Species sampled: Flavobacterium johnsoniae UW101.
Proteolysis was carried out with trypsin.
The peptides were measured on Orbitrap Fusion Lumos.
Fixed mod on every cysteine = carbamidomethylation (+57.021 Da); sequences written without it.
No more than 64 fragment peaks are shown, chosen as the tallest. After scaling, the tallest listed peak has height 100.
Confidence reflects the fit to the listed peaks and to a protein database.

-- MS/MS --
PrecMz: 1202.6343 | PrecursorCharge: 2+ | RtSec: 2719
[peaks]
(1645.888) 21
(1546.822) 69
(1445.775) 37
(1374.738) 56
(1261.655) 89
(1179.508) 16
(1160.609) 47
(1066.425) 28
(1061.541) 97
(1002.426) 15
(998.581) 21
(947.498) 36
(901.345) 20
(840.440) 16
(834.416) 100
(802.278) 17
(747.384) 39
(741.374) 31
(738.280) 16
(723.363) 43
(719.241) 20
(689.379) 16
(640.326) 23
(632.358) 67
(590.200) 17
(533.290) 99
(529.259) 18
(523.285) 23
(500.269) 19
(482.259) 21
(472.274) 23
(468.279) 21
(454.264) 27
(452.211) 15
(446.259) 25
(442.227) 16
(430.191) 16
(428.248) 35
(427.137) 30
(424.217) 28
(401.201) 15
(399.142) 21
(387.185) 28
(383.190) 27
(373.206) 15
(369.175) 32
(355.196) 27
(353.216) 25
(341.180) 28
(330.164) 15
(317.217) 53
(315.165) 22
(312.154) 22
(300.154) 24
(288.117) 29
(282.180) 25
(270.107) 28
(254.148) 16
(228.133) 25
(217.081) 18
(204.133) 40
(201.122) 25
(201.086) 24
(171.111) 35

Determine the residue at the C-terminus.
Lysine, written K.

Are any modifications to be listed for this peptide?
The answer is no.

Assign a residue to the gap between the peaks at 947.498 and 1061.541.
Spacing 114.043 -> asparagine (N), residue mass 114.043.

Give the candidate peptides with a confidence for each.
VAESLGTTVTALTVNISDVSELGK
Probability: 99%
Next best: nothing close

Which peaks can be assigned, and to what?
[(171.111, "b2"), (201.086, "AE internal"), (201.122, "SL internal"), (204.133, "y2"), (217.081, "ES internal"), (228.133, "NI internal"), (270.107, "AES-H2O internal"), (288.117, "AES internal"), (300.154, "b3"), (312.154, "ESL-H2O internal"), (315.165, "TVN internal"), (317.217, "y3"), (330.164, "ESL internal"), (369.175, "b4-H2O"), (373.206, "LGTT internal"), (387.185, "b4"), (401.201, "AESL internal"), (428.248, "y4-H2O"), (430.191, "NISD internal"), (446.259, "y4"), (472.274, "a5"), (482.259, "b5-H2O"), (500.269, "b5"), (533.290, "y5"), (632.358, "y6"), (640.326, "b7-H2O"), (741.374, "b8-H2O"), (747.384, "y7"), (834.416, "y8"), (840.440, "b9-H2O"), (947.498, "y9"), (1061.541, "y10"), (1160.609, "y11"), (1261.655, "y12"), (1374.738, "y13"), (1445.775, "y14"), (1546.822, "y15"), (1645.888, "y16")]

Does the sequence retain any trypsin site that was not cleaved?
Count: 0.

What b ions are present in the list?
b2, b3, b4 and b5.